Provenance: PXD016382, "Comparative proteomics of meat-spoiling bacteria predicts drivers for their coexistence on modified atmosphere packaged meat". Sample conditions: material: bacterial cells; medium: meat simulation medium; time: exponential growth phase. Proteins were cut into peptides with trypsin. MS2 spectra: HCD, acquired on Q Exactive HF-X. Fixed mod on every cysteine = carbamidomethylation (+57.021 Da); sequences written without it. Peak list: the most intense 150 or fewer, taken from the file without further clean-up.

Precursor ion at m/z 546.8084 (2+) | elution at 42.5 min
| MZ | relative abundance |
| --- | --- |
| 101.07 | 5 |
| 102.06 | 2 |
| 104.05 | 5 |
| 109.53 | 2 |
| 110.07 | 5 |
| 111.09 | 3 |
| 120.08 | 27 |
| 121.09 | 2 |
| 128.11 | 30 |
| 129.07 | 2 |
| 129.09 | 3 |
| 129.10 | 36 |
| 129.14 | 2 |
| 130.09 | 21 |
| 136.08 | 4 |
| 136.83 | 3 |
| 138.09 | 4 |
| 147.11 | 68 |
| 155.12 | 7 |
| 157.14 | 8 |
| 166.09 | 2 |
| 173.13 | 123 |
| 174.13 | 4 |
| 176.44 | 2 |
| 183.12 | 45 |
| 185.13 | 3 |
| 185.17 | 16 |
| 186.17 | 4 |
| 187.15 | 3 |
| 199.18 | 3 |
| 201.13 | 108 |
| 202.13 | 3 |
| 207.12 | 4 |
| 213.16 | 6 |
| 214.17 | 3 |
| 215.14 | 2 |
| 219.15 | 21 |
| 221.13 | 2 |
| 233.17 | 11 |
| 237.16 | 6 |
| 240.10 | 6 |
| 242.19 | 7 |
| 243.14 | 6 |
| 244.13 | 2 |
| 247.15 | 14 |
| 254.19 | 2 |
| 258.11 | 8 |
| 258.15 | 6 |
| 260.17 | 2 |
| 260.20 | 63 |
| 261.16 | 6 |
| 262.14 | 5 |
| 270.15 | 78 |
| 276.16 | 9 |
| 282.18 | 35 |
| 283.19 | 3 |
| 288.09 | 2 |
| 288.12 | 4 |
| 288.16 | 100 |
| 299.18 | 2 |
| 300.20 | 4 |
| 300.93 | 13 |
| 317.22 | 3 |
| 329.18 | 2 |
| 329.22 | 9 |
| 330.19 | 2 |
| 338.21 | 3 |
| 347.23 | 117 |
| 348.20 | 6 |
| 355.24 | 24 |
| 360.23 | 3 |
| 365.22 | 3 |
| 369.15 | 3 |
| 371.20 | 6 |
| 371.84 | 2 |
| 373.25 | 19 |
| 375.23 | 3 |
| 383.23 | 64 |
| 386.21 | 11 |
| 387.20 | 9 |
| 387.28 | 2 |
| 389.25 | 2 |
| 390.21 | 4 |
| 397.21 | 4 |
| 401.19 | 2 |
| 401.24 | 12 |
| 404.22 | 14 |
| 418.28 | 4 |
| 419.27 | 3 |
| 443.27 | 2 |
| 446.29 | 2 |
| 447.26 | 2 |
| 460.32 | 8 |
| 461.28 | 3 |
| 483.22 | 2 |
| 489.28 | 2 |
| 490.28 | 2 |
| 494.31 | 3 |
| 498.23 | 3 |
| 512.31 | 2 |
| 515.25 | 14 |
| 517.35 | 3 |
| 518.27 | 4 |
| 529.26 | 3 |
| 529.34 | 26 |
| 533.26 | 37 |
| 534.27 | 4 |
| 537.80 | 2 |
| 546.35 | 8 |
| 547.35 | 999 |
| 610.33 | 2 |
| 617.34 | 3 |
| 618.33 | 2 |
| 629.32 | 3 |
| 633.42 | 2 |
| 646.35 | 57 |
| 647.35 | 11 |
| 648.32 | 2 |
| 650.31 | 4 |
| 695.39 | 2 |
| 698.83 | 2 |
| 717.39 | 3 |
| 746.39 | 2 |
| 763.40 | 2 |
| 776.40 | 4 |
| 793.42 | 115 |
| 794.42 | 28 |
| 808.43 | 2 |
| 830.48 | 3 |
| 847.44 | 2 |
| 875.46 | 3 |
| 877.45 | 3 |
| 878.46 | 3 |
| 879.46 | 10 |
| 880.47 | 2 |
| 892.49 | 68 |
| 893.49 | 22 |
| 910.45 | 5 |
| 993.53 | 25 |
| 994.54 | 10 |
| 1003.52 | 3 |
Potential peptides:
1. VTVFIEQEK 0.99
Calculated mass: 1091.5863 Da
Share of listed intensity explained: 36%
Bonds covered: 8 of 8
Precursor neutral mass: 1091.602 Da
What each peak is:
173.13 → a(2)
793.42 → y(6)
201.13 → b(2)
147.11 → y(1)
892.49 → y(7)
646.35 → y(5)
183.12 → b(2)-H2O
533.26 → y(4)
129.10 → y(1)-H2O
282.18 → b(3)-H2O
794.42 → y(6) iso1
120.08 → Imm-F
993.53 → y(8)
893.49 → y(7) iso1
219.15 → int. VF-CO
130.09 → y(1)-NH3
515.25 → y(4)-H2O
404.22 → y(3)
247.15 → int. VF
647.35 → y(5) iso1
233.17 → int. FI-CO
386.21 → y(3)-H2O
994.54 → y(8) iso1
276.16 → y(2)
387.20 → y(3)-NH3
258.11 → int. EQ
348.20 → int. TVF
240.10 → int. EQ-H2O
258.15 → y(2)-H2O
243.14 → int. IE
261.16 → int. FI
371.20 → int. IEQ
101.07 → Imm-Q
518.27 → int. FIEQ
174.13 → a(2) iso1
534.27 → y(4) iso1
397.21 → y(6) 2+
300.20 → b(3)
390.21 → int. FIE
776.40 → y(6)-NH3
202.13 → b(2) iso1
360.23 → int. VFI
283.19 → b(3)-H2O iso1
875.46 → y(7)-NH3
461.28 → int. TVFI
102.06 → Imm-E
489.28 → int. VFIE
537.80 → precursor-H2O 2+
447.26 → b(4)
215.14 → int. IE-CO
121.09 → Imm-F iso1